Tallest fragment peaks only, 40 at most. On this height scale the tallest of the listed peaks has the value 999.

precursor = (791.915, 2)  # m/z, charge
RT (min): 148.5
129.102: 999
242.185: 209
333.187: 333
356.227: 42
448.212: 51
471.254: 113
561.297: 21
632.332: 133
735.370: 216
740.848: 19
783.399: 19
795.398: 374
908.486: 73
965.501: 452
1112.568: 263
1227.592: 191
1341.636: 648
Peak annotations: 333.187 is y3 +TGR, 448.212 is y4 +D, 561.297 is y5 +L, 632.332 is y6 +A, 795.398 is y7 +Y, 908.486 is y8 +I, 965.501 is y9 +G, 1112.568 is y10 +F, 1227.592 is y11 +D, 1341.636 is y12 +N, 735.370 is y13^2 +K, 242.185 is b2 +LK, 356.227 is b3 +N, 471.254 is b4 +D, 783.399 is precursor-17^2
Peptide: LKNDFGIYALDTGR - very strong
Share of listed intensity explained: 76%; Protein's organism: Pseudomonas putida; Measured neutral mass: 1581.815 Da; Order not fixed by the main ion series: T12-R14

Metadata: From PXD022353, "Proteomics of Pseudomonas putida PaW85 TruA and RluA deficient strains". The sample analysed here came from Pseudomonas putida KT2440. Sample details: strain: PaW85 (KT2440 isogenic); material: whole cells; genotype: wild type; medium: M9 glucose + casamino acids; time: mid-log phase. The proteins were cleaved with trypsin. The instrument in this experiment was LTQ Orbitrap XL.